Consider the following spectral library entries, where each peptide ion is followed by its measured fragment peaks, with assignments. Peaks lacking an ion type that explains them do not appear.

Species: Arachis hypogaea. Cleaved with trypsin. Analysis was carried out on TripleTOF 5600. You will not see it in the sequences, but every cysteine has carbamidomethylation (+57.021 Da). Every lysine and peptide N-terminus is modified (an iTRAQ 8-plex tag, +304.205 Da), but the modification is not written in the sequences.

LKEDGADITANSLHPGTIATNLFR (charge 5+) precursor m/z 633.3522
1. peak 110.069 I=58 imm. H
2. peak 175.118 I=33 y1
3. peak 305.212 I=30 tag ion
4. peak 322.187 I=18 y2
5. peak 418.289 I=38 b1
6. peak 435.265 I=15 y3
7. peak 721.404 I=15 y6
8. peak 806.442 I=15 y15 2+
9. peak 850.600 I=14 b2
10. peak 979.651 I=13 b3
11. peak 1089.589 I=45 y10
12. peak 1151.706 I=21 b5
13. peak 1222.701 I=14 b6
14. peak 1226.687 I=17 y11
15. peak 1337.748 I=100 b7
16. peak 1450.830 I=14 b8
17. peak 1533.857 I=17 b9-H2O
18. peak 1712.894 I=21 y16
Confidence in the match: 0.99

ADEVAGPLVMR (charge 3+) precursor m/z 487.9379
1. peak 102.054 I=4 imm. E
2. peak 127.085 I=11 internal-GP-CO
3. peak 155.080 I=15 internal-GP
4. peak 158.091 I=7 y1-NH3
5. peak 175.118 I=22 y1
6. peak 183.148 I=16 internal-PL-CO
7. peak 203.120 I=4 y3 2+
8. peak 211.144 I=14 internal-PL
9. peak 226.120 I=9 internal-AGP
10. peak 245.077 I=7 internal-DE
11. peak 268.163 I=12 internal-GPL
12. peak 289.134 I=12 y2-NH3
13. peak 305.211 I=6 tag ion
14. peak 306.160 I=10 y2
15. peak 310.212 I=4 internal-PLV
16. peak 339.205 I=7 internal-AGPL
17. peak 367.233 I=3 internal-GPLV
18. peak 376.247 I=30 b1
19. peak 405.229 I=23 y3
20. peak 491.276 I=94 b2
21. peak 518.309 I=17 y4
22. peak 592.320 I=18 a3
23. peak 615.364 I=8 y5
24. peak 620.320 I=100 b3
25. peak 672.386 I=55 y6
26. peak 719.387 I=17 b4
27. peak 743.431 I=52 y7
28. peak 842.490 I=3 y8
29. peak 847.458 I=3 b6
Confidence in the match: 0.99

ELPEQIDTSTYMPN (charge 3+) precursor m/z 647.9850
1. peak 133.059 I=9 y1
2. peak 136.074 I=28 imm. Y
3. peak 213.084 I=18 y2-NH3
4. peak 230.111 I=100 y2
5. peak 305.211 I=13 tag ion
6. peak 434.255 I=63 b1
7. peak 519.338 I=10 a2
8. peak 547.331 I=48 b2
9. peak 773.430 I=16 b4
10. peak 901.488 I=25 b5
11. peak 1129.576 I=7 b7
12. peak 1230.648 I=8 b8
Confidence in the match: 0.99

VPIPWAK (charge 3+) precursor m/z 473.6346
1. peak 159.092 I=11 imm. W
2. peak 256.145 I=14 internal-PW-CO
3. peak 284.140 I=9 internal-PW
4. peak 305.211 I=17 tag ion
5. peak 355.176 I=2 internal-PWA
6. peak 376.286 I=11 a1
7. peak 404.279 I=100 b1
8. peak 451.317 I=15 y1
9. peak 501.333 I=2 b2
10. peak 522.354 I=27 y2
11. peak 614.417 I=15 b3
12. peak 691.401 I=2 y3-NH3
13. peak 708.435 I=11 y3
14. peak 805.491 I=3 y4
Confidence in the match: 0.99